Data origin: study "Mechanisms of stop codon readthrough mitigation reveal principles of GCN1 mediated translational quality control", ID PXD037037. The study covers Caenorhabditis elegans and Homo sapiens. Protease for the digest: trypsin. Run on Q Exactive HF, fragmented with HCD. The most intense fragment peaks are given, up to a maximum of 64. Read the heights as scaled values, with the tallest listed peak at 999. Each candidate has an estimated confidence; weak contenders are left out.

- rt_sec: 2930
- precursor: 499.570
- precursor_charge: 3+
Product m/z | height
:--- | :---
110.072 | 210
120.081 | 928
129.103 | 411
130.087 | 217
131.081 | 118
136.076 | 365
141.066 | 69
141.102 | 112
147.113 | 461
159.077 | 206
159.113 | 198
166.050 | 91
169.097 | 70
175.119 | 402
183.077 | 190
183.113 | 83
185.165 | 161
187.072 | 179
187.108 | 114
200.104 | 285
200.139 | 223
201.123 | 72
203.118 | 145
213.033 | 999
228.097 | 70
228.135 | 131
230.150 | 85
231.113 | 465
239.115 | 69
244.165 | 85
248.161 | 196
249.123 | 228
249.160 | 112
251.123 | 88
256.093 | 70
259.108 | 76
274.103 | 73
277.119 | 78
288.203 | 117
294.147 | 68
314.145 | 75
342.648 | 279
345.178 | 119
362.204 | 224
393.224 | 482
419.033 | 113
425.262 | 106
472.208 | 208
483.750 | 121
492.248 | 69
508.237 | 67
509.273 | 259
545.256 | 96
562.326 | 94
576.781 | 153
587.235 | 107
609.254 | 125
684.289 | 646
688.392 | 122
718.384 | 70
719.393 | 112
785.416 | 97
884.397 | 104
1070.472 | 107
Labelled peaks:
ion	m/z
y1	175.119
y3	472.208
y4	587.235
y5	684.289
y5++	342.648
y7	884.397
y9	1070.472
b2	200.104
b3	314.145
y3-NH3++	228.097
b2-NH3	183.077
internal GES-H2O	256.093
internal GES	274.103
immonium H	110.072
Best hit: AQNLGESLPDC[Carbamidomethyl]HR (confident)
Mods: carbamidomethylation on C11
Calculated mass: 1495.6838 Da
Intensity explained: 23%
Backbone bonds with an ion: 8 of 12
Protein: Spectrin beta chain (unc-70, E0AHA7)
Location: 1570-1582
Protein's organism: Caenorhabditis elegans